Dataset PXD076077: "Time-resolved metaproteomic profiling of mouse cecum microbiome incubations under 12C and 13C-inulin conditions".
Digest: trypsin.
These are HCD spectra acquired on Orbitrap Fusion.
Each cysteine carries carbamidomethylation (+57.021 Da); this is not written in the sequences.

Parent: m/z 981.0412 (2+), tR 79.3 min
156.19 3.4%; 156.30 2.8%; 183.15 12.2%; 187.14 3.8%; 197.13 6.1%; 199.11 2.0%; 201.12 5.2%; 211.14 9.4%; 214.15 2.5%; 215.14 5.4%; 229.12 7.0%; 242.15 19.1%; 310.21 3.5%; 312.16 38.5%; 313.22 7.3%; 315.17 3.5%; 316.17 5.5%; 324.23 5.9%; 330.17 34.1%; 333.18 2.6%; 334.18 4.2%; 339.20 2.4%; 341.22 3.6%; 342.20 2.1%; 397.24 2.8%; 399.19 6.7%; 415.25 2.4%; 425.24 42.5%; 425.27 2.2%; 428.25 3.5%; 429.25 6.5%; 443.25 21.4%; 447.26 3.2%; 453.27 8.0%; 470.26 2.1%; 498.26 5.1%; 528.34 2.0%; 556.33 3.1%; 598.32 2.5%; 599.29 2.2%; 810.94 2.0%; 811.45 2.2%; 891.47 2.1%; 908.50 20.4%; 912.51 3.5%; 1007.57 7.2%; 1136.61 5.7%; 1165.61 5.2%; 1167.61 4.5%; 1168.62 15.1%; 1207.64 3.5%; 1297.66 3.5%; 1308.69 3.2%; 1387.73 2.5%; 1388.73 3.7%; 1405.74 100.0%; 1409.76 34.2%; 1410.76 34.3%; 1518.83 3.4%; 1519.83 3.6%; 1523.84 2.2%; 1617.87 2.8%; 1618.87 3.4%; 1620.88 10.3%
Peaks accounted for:
y12: 1405.74
b4-18: 425.24
b3-18: 312.16
b3: 330.17
b4: 443.25
y7: 908.50
IP-28 internal: 183.15
IP internal: 211.14
y8: 1007.57
b2: 229.12
PTAE internal: 399.19
VP internal: 197.13
LIP internal: 324.23
y9: 1136.61
LT internal: 215.14
a2: 201.12
PTAEV internal: 498.26
LT-28 internal: 187.14
y12-17: 1388.73
y13 M+1: 1519.83
y10: 1207.64
VPL internal: 310.21
y13: 1518.83
y11: 1308.69
b5: 556.33
y12-18: 1387.73
a4: 415.25
y4: 599.29
y6: 811.45
TLIP internal: 425.27
y7-17: 891.47
a5: 528.34
PT internal: 199.11
Peptide call: DLTLIPTAEVPLVNYFR, probability 99%
Modifications: none; Theoretical neutral mass: 1960.0670 Da; Error: +0.5 ppm; Cleavages seen: 11 of 16; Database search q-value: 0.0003; Measured neutral mass: 1960.068 Da